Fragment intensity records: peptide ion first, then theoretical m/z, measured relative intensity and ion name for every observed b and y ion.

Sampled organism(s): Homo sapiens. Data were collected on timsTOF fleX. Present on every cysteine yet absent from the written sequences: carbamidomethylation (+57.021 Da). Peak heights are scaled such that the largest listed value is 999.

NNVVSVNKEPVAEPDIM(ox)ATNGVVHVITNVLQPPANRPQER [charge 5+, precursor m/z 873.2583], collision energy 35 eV
328.162	858	b3
427.230	141	b4
428.238	717	b8^2
514.262	410	b5
541.285	884	b10^2
626.338	845	b12^2
653.355	999	y11^2
690.859	973	b13^2
796.899	628	b15^2
866.976	717	y15^2
962.478	679	b18^2
984.511	128	b9
1081.564	346	b10
1098.534	282	b21^2
1112.619	948	y20^2
1251.669	577	b12

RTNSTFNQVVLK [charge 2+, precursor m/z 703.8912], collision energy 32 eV
260.197	519	y2
359.265	152	y3
707.347	771	b6
821.390	544	b7
949.449	582	b8
1048.517	303	b9
1147.585	734	b10
1260.670	999	b11

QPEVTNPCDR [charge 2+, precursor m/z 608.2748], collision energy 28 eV
355.161	364	b3
454.230	416	b4
547.229	291	y4
661.272	999	y5
762.320	697	y6
861.388	437	y7
990.431	385	y8
1041.431	677	b9

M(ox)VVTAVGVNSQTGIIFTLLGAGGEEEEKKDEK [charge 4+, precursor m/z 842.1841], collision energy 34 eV
346.180	534	b3
391.182	454	y3
447.227	159	b4
518.264	431	b5
519.277	624	y4
617.333	284	b6
639.296	670	y11^2
674.354	443	b7
674.815	942	y12^2
703.326	999	y13^2
759.868	579	y14^2
773.423	534	b8
816.410	749	y15^2
887.466	568	b9
940.468	465	y17^2
997.010	613	y18^2
1082.063	340	y20^2
1102.556	704	b11
1132.586	295	y21^2
1203.604	329	b12
1240.132	601	y23^2
1297.153	681	y24^2

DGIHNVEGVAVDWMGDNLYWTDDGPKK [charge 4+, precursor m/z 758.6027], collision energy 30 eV
423.199	246	b4
461.225	565	b9^2
496.743	652	b10^2
537.242	550	b5
544.309	514	y5
546.278	688	b11^2
603.791	565	b12^2
636.310	311	b6
659.336	369	y6
668.830	376	y11^2
696.831	427	b13^2
754.854	673	y13^2
760.384	369	y7
762.351	405	b14^2
765.353	65	b7
820.375	999	y14^2
822.374	333	b8
913.414	326	y15^2
921.442	420	b9
946.463	449	y8
970.928	536	y16^2
992.480	608	b10
1020.462	702	y17^2
1055.981	673	y18^2
1091.548	376	b11
1109.526	319	y9
1134.026	405	y20^2
1206.575	145	b12
1222.610	145	y10
1336.653	210	y11

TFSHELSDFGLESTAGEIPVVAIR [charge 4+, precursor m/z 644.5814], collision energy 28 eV
327.719	999	y6^2
458.309	919	y4
557.377	379	y5
561.249	987	b10^2
602.257	448	b5
617.791	987	b11^2
654.430	884	y6
725.828	643	b13^2
767.514	735	y7
802.373	723	b7
811.870	402	b15^2
887.473	103	y17^2
896.556	379	y8
904.902	815	b17^2
917.400	505	b8
961.444	586	b18^2
987.531	115	y19^2
1024.615	517	y10
1121.490	792	b10
1125.663	562	y11
1234.574	700	b11
1363.616	390	b12

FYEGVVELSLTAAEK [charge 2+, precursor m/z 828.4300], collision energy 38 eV
311.139	732	b2
497.203	627	b4
596.271	604	b5
695.340	627	b6
719.393	999	y7
824.383	685	b7
832.477	534	y8
937.467	209	b8
961.520	465	y9
1024.499	349	b9
1060.589	418	y10
1159.657	476	y11
1216.678	976	y12
1345.721	511	y13

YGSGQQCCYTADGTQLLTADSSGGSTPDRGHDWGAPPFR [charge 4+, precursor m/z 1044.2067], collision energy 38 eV
493.204	393	b5
621.263	819	b6
830.431	651	y7
905.424	931	y17^2
948.940	146	y18^2
992.456	999	y19^2
1049.970	449	y20^2
1085.489	561	y21^2
1136.012	786	y22^2
1205.435	101	b10
1391.499	348	b12
1549.568	112	b14

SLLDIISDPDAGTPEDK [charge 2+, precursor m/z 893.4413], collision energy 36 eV
429.234	561	b4
488.235	410	y4
542.318	807	b5
646.304	739	y6
655.403	301	b6
717.341	712	y7
742.435	999	b7
857.461	465	b8
929.421	753	y9
1044.448	246	y10
1131.480	575	y11
1244.564	287	y12

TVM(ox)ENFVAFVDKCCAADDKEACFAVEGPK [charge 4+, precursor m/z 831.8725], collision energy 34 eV
301.187	929	y3
348.159	460	b3
591.244	490	b5
600.335	90	y6
618.308	440	y11^2
675.822	180	y12^2
733.335	999	y13^2
738.313	300	b6
768.854	939	y14^2
884.387	699	y16^2
907.434	410	y8
908.418	519	b8
930.410	450	b16^2
1107.514	350	y10
1209.032	390	y21^2
1367.619	260	y24^2
1397.677	290	b12
1424.641	619	y25^2

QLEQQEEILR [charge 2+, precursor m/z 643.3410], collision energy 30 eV
288.203	868	y2
401.287	999	y3
530.330	309	y4
659.372	809	y5
756.352	547	b6
787.431	654	y6
915.489	595	y7
998.479	595	b8
1044.532	285	y8
1157.616	404	y9

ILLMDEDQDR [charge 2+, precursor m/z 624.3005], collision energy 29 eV
340.259	298	b3
533.231	132	y4
586.327	298	b5
662.274	304	y5
715.370	139	b6
777.301	238	y6
908.341	529	y7
1021.425	999	y8
1134.510	66	y9

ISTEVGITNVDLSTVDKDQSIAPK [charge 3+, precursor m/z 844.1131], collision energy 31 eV
431.214	290	b4
530.282	539	b5
587.304	435	b6
643.377	130	y6
644.841	325	y12^2
700.388	250	b7
701.383	205	y13^2
758.404	310	y7
758.896	430	y14^2
801.435	200	b8
865.452	315	y16^2
915.976	325	y17^2
972.518	599	y18^2
1001.029	999	y19^2
1001.526	974	y9
1050.563	420	y20^2
1115.084	300	y21^2
1165.608	210	y22^2
1209.124	340	y23^2